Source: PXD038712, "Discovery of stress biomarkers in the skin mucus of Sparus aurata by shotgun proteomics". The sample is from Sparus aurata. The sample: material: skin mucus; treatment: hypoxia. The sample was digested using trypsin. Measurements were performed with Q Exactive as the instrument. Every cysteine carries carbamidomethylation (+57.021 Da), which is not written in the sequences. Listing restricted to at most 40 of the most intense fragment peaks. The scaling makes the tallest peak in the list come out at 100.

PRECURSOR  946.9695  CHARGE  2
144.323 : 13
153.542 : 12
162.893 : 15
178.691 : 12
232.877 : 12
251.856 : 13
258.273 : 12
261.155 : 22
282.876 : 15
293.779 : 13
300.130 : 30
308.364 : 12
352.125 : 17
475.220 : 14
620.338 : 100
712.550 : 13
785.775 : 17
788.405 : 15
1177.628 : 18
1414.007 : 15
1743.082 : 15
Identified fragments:
- 261.155: y2 +NK
- 620.338: y5 +PYV
- 1177.628: y11
- 300.130: b3 +NGQ
- 788.405: y15-H2O^2+
Best candidate: NGQSVTEGTSVNVPYVNK
Estimated probability: 0.60